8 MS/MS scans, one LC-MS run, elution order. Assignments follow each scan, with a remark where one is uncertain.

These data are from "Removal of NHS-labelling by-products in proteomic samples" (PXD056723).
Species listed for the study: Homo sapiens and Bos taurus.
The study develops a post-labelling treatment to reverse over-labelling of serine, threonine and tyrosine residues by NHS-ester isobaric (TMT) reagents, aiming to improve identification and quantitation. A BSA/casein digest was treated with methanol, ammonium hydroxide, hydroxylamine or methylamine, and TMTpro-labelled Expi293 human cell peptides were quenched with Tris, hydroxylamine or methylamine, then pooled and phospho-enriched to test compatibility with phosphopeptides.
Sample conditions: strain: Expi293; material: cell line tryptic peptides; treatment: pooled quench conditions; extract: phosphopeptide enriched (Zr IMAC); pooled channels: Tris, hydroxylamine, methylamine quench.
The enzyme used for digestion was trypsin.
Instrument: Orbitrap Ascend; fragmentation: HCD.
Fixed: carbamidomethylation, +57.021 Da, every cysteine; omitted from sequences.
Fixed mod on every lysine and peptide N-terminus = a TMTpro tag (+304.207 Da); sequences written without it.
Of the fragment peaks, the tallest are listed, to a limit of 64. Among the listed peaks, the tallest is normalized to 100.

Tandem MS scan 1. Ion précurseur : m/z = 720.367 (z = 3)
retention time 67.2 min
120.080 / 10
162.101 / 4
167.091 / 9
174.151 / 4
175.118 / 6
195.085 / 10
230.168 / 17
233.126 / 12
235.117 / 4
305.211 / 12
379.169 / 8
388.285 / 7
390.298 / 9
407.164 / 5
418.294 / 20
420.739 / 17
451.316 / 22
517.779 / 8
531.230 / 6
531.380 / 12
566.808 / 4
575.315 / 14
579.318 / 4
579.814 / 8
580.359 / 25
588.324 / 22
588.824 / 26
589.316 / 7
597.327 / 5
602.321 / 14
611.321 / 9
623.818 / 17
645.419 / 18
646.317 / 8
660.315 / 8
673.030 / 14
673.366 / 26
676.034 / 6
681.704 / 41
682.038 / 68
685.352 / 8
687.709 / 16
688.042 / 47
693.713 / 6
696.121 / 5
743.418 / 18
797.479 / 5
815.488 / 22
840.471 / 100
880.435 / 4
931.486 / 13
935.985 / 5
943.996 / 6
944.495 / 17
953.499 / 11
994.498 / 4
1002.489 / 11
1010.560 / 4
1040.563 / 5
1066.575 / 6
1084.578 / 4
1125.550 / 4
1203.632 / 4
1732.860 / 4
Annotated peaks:
ion	m/z
y1	451.316
y2	580.359
y3	743.418
y4	840.471
y4²⁺	420.739
y6²⁺	517.779
y8²⁺	623.818
b1	418.294
b2	531.380
b3	645.419
b7	1125.550
b9²⁺	660.315
b5-H3PO4	815.488
b8-H3PO4	1084.578
b9-H3PO4²⁺	611.321
a1	390.298
prec-H3PO4³⁺	687.709
int. PDGH	407.164
whole tag	305.211
Matches:
* ILNTS(ph)PDGHPYEK, probable
* ILNT(ph)SPDGHPYEK, outside chance
Localization is not certain.
Protein: Zinc finger protein 239 (ZNF239, Q16600); Location: 187-199; Protein's organism: Homo sapiens; Neutral mass: 2158.079 Da

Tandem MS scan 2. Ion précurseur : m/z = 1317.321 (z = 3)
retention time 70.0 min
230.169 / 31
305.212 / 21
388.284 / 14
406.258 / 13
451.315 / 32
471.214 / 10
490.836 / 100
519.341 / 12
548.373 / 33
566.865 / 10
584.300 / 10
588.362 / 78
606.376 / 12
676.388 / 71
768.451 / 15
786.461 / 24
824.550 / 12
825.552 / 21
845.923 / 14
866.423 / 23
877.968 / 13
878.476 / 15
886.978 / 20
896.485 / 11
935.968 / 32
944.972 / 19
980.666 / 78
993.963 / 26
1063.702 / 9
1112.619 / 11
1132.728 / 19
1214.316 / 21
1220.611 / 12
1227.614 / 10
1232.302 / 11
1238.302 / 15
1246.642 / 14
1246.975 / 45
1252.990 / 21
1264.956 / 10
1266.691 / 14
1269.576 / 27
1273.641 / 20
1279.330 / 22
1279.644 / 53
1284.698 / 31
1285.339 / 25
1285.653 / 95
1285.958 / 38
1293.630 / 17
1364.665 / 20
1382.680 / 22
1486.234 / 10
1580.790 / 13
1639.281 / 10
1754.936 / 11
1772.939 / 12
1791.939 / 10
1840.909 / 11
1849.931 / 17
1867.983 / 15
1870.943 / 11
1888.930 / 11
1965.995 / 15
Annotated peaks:
ion	m/z
y1	451.315
y2	548.373
y3	980.666
y3²⁺	490.836
b4	676.388
y4-H3PO4	1063.702
whole tag	305.212
Matches:
* ATAQPPTETGESSQAEENIEAVDET(ph)KPK, uncertain
* ATAQPPT(ph)ETGESSQAEENIEAVDETKPK, outside chance
Localization is not certain.
Neutral mass: 3948.941 Da

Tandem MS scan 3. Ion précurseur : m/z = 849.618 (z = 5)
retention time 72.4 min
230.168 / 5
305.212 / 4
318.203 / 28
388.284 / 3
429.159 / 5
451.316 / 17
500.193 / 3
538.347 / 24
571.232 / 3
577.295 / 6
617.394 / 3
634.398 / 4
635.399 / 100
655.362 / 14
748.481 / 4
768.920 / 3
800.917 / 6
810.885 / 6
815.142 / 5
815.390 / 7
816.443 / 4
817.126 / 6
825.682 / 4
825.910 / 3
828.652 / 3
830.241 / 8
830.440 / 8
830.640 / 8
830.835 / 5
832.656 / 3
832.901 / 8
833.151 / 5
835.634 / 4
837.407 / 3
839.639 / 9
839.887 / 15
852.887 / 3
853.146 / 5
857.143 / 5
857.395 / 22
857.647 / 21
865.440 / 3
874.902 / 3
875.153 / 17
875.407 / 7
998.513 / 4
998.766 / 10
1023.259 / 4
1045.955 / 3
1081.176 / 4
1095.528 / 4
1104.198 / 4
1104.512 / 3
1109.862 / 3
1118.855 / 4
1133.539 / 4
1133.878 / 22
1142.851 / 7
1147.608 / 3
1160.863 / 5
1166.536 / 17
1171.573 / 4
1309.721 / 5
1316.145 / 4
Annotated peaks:
ion	m/z
y1	451.316
y2	538.347
y3	635.399
y3²⁺	318.203
y4	748.481
y3-H2O	617.394
y13-NH3²⁺	800.917
b10-H3PO4	1309.721
b10-H3PO4²⁺	655.362
b13-H3PO4²⁺	865.440
int. PSED	429.159
int. PSEDA	500.193
int. PSEDAA	571.232
whole tag	305.212
Matches:
* RGLLSNHTGS(ph)PRS(ph)PSTTYLHTPTPSEDAAIPSK, outside chance
* RGLLSNHTGS(ph)PRSPSTTYLHT(ph)PTPSEDAAIPSK, outside chance
Localization is not certain.
Neutral mass: 4243.054 Da

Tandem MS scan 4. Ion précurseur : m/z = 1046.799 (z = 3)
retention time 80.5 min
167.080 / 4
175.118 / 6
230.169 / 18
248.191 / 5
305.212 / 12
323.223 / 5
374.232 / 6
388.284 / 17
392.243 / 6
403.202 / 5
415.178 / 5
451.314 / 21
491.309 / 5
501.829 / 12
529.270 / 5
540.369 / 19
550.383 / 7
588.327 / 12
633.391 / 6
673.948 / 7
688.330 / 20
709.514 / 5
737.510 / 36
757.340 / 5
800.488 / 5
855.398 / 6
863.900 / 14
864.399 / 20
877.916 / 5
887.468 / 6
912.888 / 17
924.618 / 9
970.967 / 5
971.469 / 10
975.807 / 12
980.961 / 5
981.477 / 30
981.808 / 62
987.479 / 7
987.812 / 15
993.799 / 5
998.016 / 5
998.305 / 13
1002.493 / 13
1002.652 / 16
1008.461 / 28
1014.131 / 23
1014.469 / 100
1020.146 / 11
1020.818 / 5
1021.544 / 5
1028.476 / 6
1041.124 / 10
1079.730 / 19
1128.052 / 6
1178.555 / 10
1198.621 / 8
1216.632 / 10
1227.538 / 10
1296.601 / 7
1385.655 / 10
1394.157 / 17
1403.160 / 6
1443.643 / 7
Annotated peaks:
ion	m/z
y1	175.118
y4	403.202
y7	688.330
y18²⁺	912.888
b4	757.340
y18-H3PO4²⁺	863.900
y20-H3PO4²⁺	970.967
y21-H3PO4²⁺	1028.476
b3-H3PO4	588.327
b6-H3PO4	887.468
b7-H3PO4	1002.493
b9-H3PO4	1216.632
b9-H2O	1296.601
prec-H3PO4³⁺	1014.131
prec-NH3³⁺	1041.124
whole tag	305.212
y18-H3PO4²⁺ 13C	864.399
y20-H3PO4²⁺ 13C	971.469
Matches:
* S(ph)VDALDDLTPPSTAESGSRS(ph)PTSNGGR, uncertain
* S(ph)VDALDDLTPPS(ph)TAESGSRSPTSNGGR, outside chance
* S(ph)VDALDDLTPPSTAES(ph)GSRSPTSNGGR, outside chance
* S(ph)VDALDDLTPPSTAESGS(ph)RSPTSNGGR, outside chance
Localization is not certain.
Protein: Lipolysis-stimulated lipoprotein receptor (LSR, Q86X29); Location: 493-519; Protein's organism: Homo sapiens; Neutral mass: 3137.375 Da

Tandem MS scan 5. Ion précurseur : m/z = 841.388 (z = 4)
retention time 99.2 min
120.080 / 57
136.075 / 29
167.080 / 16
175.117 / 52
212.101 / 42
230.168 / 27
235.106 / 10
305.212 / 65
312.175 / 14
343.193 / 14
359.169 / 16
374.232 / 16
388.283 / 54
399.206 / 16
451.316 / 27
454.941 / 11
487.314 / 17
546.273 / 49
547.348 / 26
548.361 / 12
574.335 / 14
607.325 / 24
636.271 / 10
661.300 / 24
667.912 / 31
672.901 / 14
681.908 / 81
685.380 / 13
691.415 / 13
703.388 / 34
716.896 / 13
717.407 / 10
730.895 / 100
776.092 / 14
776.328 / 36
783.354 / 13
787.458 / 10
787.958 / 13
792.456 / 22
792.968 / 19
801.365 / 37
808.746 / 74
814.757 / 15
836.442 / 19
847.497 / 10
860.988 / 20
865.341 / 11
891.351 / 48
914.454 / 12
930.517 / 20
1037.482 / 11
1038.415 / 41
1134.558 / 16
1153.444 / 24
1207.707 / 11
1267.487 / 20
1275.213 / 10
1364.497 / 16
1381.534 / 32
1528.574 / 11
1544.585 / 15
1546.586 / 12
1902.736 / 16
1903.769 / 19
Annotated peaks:
ion	m/z
y1	175.117
y2	312.175
y3	399.206
y4	546.273
y5	661.300
y6	776.328
y7	891.351
y8	1038.415
y9	1153.444
y10	1267.487
y11	1381.534
y12	1544.585
y15	1902.736
b4	801.365
b5	914.454
b7²⁺	730.895
b9²⁺	836.442
y11-NH3	1364.497
b2-H3PO4	487.314
b4-H3PO4	703.388
b4-H2O	783.354
b6-H3PO4	930.517
b7-H3PO4²⁺	681.908
b9-H3PO4²⁺	787.458
b10-H3PO4²⁺	860.988
int. PN	212.101
int. FS	235.106
int. PNF	359.169
int. NK	547.348
int. PNFYN	636.271
imm(F)	120.080
imm(Y)	136.075
whole tag	305.212
b9-H3PO4²⁺ 13C	787.958
Matches:
* S(ph)LSEINKPNFYNNDFDDDFSHR, probable
Protein: Deoxynucleotidyltransferase terminal-interacting protein 2 (DNTTIP2, Q5QJE6); Location: 251-272; Protein's organism: Homo sapiens; Neutral mass: 3361.523 Da

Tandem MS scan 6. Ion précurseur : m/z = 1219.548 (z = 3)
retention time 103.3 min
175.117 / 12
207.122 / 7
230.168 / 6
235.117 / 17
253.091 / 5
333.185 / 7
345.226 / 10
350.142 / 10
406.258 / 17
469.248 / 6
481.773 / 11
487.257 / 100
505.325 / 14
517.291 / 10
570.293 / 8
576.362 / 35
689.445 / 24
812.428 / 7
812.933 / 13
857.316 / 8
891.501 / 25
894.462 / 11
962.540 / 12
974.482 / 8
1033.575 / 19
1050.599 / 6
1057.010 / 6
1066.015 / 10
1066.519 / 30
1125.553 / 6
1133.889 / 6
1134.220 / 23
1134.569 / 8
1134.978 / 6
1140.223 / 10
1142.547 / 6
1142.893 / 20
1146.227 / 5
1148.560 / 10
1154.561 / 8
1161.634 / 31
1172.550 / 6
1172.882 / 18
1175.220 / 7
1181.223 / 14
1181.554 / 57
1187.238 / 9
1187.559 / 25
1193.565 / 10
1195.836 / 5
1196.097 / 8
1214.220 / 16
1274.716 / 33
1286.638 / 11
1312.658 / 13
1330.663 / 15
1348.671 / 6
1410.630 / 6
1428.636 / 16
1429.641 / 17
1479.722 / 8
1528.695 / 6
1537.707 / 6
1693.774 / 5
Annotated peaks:
ion	m/z
y1	175.117
y3	333.185
y5	487.257
y14	1428.636
b1	406.258
b2	505.325
b3	576.362
b4	689.445
b6	891.501
b7	962.540
b8	1033.575
b9	1161.634
b10	1274.716
b13²⁺	812.428
y5-H2O	469.248
y6-H3PO4	570.293
y14-H3PO4	1330.663
y14-H2O	1410.630
b17-H3PO4²⁺	1066.015
int. PH-CO	207.122
int. PH	235.117
int. HD	253.091
int. PHD	350.142
b13²⁺ 13C	812.933
y14 13C	1429.641
Matches:
* TVAISDAAQLPHDYCTT(ph)PGGTLFSTT(ph)PGGTR, favoured
* TVAISDAAQLPHDYCT(ph)TPGGTLFSTT(ph)PGGTR, outside chance
Localization is not certain.
Protein: Eukaryotic translation initiation factor 4E-binding protein 2 (EIF4EBP2, Q13542); Location: 21-51; Protein's organism: Homo sapiens; Neutral mass: 3655.622 Da

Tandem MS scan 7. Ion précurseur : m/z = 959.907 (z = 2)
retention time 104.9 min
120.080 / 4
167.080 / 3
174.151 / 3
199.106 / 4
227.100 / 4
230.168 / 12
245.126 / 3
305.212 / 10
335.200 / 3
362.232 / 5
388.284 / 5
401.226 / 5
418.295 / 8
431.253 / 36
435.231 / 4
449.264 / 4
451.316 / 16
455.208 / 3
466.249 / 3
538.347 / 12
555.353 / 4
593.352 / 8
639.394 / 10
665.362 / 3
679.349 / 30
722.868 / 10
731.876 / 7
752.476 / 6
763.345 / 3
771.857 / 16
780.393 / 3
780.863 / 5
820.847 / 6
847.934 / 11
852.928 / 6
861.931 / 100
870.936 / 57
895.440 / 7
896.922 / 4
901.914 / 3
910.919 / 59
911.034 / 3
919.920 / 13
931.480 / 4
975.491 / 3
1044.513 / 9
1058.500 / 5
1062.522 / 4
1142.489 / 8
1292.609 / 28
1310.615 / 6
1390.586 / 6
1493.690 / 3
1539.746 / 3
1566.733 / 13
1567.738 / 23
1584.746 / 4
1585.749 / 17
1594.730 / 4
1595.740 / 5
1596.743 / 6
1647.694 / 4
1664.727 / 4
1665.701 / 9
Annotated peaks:
ion	m/z
y3	435.231
y5	679.349
y10	1390.586
b1	362.232
b4	763.345
b10²⁺	820.847
y7-H3PO4	895.440
y8-H3PO4	1058.500
y10-H3PO4	1292.609
b2-H3PO4	431.253
b4-H3PO4	665.362
b6-H3PO4	975.491
b7-H3PO4	1142.489
b10-H3PO4²⁺	771.857
prec-H3PO4²⁺	910.919
int. PFR	401.226
imm(F)	120.080
whole tag	305.212
Matches:
* GS(ph)PHYFS(ph)PFRPY, secure
Neutral mass: 1917.799 Da

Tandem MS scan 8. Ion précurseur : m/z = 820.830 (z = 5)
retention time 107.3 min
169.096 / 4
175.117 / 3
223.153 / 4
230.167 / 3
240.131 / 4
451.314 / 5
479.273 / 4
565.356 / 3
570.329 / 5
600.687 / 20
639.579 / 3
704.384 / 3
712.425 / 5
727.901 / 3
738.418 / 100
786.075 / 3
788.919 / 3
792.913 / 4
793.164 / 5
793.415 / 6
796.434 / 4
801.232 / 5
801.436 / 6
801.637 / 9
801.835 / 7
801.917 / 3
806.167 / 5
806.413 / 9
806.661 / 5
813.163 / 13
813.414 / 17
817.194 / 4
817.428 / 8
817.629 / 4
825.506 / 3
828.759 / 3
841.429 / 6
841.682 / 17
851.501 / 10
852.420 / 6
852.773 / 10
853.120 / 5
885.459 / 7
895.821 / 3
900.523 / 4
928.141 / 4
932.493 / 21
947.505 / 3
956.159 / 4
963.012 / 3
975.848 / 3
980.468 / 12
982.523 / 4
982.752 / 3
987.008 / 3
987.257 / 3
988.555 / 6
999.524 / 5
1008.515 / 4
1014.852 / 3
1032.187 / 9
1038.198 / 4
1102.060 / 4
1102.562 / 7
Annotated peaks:
ion	m/z
y1	175.117
y6	570.329
y8	738.418
y9	851.501
y10	988.555
y22²⁺	1102.060
b2	479.273
b4	704.384
b6	932.493
b15³⁺	786.075
b16³⁺	828.759
b18³⁺	885.459
b19³⁺	928.141
b23³⁺	1038.198
b11-H3PO4²⁺	900.523
prec-H3PO4⁵⁺	801.232
prec-NH3⁵⁺	817.428
int. PA	169.096
int. APA	240.131
prec-H3PO4⁵⁺ 13C	801.436
prec-H3PO4⁵⁺ 13C2	801.637
prec-H3PO4⁵⁺ 13C3	801.835
prec-NH3⁵⁺ 13C	817.629
y22²⁺ 13C	1102.562
Matches:
* SSPQLDPLRKS(ph)PTMEQAVQTASAHLPAPAAVGR, probable
Protein: Protein LSM14 homolog A (LSM14A, Q8ND56); Location: 182-214; Protein's organism: Homo sapiens; Neutral mass: 4099.114 Da